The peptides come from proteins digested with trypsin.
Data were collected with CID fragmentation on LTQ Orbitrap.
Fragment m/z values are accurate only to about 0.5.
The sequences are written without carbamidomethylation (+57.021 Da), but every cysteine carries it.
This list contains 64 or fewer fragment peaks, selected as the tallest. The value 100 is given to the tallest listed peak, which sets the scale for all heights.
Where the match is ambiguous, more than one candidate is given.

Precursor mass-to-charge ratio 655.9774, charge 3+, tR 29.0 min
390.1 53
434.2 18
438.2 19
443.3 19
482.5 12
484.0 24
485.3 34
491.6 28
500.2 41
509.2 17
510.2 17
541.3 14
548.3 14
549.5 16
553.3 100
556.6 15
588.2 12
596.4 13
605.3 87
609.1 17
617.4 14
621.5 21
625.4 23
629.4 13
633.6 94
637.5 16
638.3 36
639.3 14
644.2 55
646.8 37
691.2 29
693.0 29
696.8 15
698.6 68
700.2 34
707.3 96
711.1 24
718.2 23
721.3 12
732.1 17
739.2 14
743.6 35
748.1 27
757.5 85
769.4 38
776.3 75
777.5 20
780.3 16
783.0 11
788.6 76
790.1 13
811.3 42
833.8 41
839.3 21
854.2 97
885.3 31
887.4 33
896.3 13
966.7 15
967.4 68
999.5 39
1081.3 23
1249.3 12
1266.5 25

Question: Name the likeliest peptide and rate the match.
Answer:
1. RFEEEYINQGFYTNR - 99%

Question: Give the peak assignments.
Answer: 390.1 -> y(3), 553.3 -> y(4), 700.2 -> y(5), 757.5 -> y(6), 885.3 -> y(7), 443.3 -> y(7)^2+, 999.5 -> y(8), 500.2 -> y(8)^2+, 556.6 -> y(9)^2+, 638.3 -> y(10)^2+, 691.2 -> b(5), 854.2 -> b(6), 967.4 -> b(7), 1081.3 -> b(8), 541.3 -> b(8)^2+, 605.3 -> b(9)^2+, 1266.5 -> b(10), 633.6 -> b(10)^2+, 707.3 -> b(11)^2+, 788.6 -> b(12)^2+, 839.3 -> b(13)^2+, 739.2 -> y(6)-H2O, 596.4 -> b(9)-H2O^2+, 896.3 -> b(14)^2+ or y(14)-H2O^2+

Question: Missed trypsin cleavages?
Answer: missed=1; after R1.

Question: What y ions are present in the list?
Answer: y3, y4, y5, y6, y7, y8, y9 and y10.